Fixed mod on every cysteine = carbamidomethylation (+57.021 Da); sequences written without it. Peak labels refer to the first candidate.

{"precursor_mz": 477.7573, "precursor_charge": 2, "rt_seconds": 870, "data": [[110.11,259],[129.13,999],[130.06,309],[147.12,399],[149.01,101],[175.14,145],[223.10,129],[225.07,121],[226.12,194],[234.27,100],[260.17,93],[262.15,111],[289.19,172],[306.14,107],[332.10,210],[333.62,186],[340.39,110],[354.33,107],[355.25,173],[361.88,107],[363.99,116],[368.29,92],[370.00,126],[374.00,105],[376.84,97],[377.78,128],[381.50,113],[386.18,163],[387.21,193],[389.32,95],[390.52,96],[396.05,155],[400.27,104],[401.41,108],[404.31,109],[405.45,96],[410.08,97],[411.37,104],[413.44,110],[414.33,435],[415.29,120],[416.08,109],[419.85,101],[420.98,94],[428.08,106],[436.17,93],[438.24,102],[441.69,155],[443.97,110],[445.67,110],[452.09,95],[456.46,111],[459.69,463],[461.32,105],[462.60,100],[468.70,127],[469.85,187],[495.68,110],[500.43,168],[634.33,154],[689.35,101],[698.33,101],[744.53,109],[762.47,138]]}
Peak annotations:
129.13  y1-H2O
147.12  y1
387.21  b3-NH3 or y4-NH3
289.19  y3
386.18  b3-H2O or y4-H2O
468.70  precursor-H2O 2+
404.31  b3 or y4
698.33  y6
Interpretation: KKM[Oxidation]FDAAK, probability 0.99
Modified residues: oxidation on M3 | Chemical formula: C42H71N11O12S | Calculated monoisotopic mass: 953.5004 Da | Precursor error: -0.4 ppm | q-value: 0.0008

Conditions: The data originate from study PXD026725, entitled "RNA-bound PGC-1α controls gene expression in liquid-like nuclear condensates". The biological source of the sample is Mus musculus. The proteins were cleaved with trypsin. Fragments were measured at unit resolution, so match them within 0.5 m/z.